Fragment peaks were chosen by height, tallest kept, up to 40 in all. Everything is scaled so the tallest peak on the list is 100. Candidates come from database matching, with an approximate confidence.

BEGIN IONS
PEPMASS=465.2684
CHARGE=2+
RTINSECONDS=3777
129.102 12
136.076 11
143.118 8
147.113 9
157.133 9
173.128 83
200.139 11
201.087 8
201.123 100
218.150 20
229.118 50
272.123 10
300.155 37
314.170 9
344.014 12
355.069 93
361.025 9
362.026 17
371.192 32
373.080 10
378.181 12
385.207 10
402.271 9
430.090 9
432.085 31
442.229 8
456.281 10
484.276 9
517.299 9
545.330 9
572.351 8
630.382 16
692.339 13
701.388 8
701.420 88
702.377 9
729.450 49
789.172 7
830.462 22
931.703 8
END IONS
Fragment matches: 147.113 [y1 +K], 218.150 [y2 +A], 402.271 [y4 +AL], 517.299 [y5 +D], 630.382 [y6 +L], 701.420 [y7 +A], 830.462 [y8 +E], 229.118 [b2 +VE], 300.155 [b3 +A], 129.102 [y1-H2O], 200.139 [y2-H2O], 201.123 [a2], 201.087 [int. EA], 314.170 [int. EAL], 371.192 [int. ALDA]
Peptide candidates: {"VEALDALAK": "99%"}
Elemental formula: C41H72N10O14; Calculated monoisotopic mass: 928.5229 Da; Matched intensity: 48%; Bond coverage: 7 of 8; From protein: protein disulfide-isomerase (CHLRE_01g033550v5, A8HQT1); Species: Chlamydomonas reinhardtii; Neutral mass: 928.522 Da

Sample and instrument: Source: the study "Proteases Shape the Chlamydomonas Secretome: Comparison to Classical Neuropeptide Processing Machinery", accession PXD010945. The origin of the sample is Chlamydomonas reinhardtii. The sample: material: soluble secretome of mating gametes; extract: SDS-PAGE gel slice, tryptic digest. Proteolysis: trypsin. Instrument of acquisition: Orbitrap Fusion.